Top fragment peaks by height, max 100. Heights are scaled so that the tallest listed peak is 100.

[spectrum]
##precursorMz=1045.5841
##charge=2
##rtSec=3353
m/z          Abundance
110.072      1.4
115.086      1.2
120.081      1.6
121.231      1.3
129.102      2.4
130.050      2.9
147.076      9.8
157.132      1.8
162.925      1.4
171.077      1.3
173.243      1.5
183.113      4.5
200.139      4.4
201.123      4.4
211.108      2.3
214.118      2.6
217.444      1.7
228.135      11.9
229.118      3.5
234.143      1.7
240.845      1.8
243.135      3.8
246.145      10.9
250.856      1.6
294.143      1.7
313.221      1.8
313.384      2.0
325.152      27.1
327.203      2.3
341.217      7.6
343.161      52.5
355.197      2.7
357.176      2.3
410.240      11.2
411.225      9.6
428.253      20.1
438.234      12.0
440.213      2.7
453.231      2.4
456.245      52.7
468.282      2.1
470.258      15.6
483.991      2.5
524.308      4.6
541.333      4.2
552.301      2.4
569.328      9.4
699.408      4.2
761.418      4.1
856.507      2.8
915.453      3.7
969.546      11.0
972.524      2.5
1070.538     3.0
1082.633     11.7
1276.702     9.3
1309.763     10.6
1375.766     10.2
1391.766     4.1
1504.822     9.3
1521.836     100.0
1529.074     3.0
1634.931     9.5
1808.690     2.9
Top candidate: EVNLLPDNLLNRPSVGLVQ
Certainty: secure, 99%
PTMs: none | Molecular formula: C92H156N26O29 | Calculated monoisotopic mass: 2089.1532 Da | Precursor error: +0.2 ppm | Matched intensity: 76% | Source protein: [Pyruvate dehydrogenase (acetyl-transferring)] kinase isozyme 3, mitochondrial (PDK3, Q15120) | Species: Homo sapiens | Observed mass: 2089.154 Da | Order not fixed by the main ion series: E1-V2, P6-D7, N8-L9, N11-R12, P13-L17
Marked peaks: 1521.836 [y14] | 456.245 [b4] | 343.161 [b3] | 325.152 [b3-H2O] | 428.253 [a4] | 438.234 [b4-H2O] | 228.135 [y2-H2O] | 1082.633 [y10] | 969.546 [y9] | 246.145 [y2] | 1309.763 [y12] | 147.076 [y1] | 1634.931 [y15] | 569.328 [b5] | 1504.822 [y14-NH3] | 341.217 [y3-H2O] | 201.123 [a2] | 699.408 [y7] | 541.333 [a5] | 761.418 [y14++] | 1391.766 [b12] | 229.118 [b2] | 130.050 [y1-NH3] | 440.213 [int. LPDN] | 214.118 [int. VN] | 552.301 [b5-NH3] | 327.203 [int. VNL] | 211.108 [b2-H2O]

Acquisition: Sample species: Homo sapiens. Fragmentation used: HCD.